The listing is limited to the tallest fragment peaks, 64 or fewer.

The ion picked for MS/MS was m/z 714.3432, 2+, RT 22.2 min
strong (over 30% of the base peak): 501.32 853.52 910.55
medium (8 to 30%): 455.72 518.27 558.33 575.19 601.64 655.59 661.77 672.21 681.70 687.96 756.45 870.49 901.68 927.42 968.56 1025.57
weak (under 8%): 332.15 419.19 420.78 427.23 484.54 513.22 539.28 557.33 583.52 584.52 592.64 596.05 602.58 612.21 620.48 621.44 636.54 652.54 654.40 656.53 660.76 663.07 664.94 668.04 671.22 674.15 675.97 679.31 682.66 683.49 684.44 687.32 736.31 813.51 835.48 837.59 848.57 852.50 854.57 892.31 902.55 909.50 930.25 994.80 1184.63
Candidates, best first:
#1 [Carbamidomethyl]-VSSEDPGPTPQTR 0.30
#2 VSSED[Carbamidomethyl]PGPTPQTR 0.25
#3 VSSE[Carbamidomethyl]DPGPTPQTR 0.10
These differ only in where the modification sits.
Fragment matches, assuming the first:
427.23 y8^2+
501.32 y4
557.33 b5-18
575.19 b5
654.40 b6-18
672.21 b6
756.45 y7
835.48 y8-18
853.52 y8
854.57 y8 13C
909.50 b9-18
927.42 b9
968.56 y9
1184.63 y11

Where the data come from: Species listed for the study: Mus musculus and Rattus norvegicus. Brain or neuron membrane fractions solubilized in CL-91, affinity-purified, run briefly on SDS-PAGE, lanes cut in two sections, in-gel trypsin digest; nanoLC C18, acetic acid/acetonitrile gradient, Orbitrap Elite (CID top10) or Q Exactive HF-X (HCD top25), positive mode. Experimental condition: material: brain membrane fraction; treatment: affinity purification with anti-RTN4R; method: Orbitrap Elite, CID top10. Digestion was done with trypsin. Fragment tolerance: 0.5 m/z.